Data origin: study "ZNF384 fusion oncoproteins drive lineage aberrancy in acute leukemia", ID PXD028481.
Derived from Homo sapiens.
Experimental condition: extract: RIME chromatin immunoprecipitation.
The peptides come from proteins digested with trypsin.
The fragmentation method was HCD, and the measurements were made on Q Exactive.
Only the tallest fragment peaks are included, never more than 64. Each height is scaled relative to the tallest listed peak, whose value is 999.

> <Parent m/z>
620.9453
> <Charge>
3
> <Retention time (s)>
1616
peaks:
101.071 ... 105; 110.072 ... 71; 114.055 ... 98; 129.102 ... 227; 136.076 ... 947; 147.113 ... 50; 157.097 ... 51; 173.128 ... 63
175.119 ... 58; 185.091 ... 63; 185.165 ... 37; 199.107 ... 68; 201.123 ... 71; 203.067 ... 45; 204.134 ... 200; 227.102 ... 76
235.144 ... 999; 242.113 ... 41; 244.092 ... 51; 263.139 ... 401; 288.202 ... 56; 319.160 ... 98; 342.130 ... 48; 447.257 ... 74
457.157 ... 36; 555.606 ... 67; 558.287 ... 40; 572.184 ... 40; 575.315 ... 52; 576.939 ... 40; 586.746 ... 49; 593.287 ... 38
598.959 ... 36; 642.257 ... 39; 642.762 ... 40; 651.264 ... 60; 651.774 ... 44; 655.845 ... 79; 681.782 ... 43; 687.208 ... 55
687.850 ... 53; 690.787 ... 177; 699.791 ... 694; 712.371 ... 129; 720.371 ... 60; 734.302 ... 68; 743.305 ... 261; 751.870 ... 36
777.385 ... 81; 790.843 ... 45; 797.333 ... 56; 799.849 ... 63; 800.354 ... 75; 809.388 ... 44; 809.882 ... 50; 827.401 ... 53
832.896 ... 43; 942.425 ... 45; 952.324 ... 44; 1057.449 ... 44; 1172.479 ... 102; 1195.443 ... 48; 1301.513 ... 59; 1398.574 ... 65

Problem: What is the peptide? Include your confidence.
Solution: YVLSPEDDDDHQKDGK (very high, 99%)

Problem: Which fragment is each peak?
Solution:
m/z 235.144: a2
m/z 136.076: imm(Y)
m/z 699.791: y12 2+
m/z 263.139: b2
m/z 743.305: y13 2+
m/z 129.102: y1-H2O
m/z 204.134: y2
m/z 690.787: y12-H2O 2+
m/z 712.371: y6
m/z 101.071: imm(Q)
m/z 1172.479: y10
m/z 319.160: y3
m/z 227.102: int PE
m/z 800.354: y14 2+ isotope
m/z 447.257: y4
m/z 110.072: imm(H)
m/z 201.123: int LS
m/z 734.302: y13-H2O 2+
m/z 199.107: int PE-CO
m/z 1398.574: y12
m/z 173.128: int LS-CO
m/z 185.091: int SP
m/z 799.849: y14 2+
m/z 651.264: y11 2+
m/z 1301.513: y11
m/z 687.208: int PEDDDD
m/z 827.401: y7
m/z 575.315: y5
m/z 157.097: int SP-CO
m/z 147.113: y1
m/z 586.746: y10 2+
m/z 342.130: int PED
m/z 790.843: y14-H2O 2+
m/z 942.425: y8
m/z 1057.449: y9
m/z 809.388: y7-H2O
m/z 558.287: y5-NH3
m/z 572.184: int PEDDD
m/z 642.762: y11-H2O 2+ isotope
m/z 642.257: y11-H2O 2+
m/z 457.157: int PEDD

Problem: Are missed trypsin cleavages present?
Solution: Number missed: 1, directly after K13.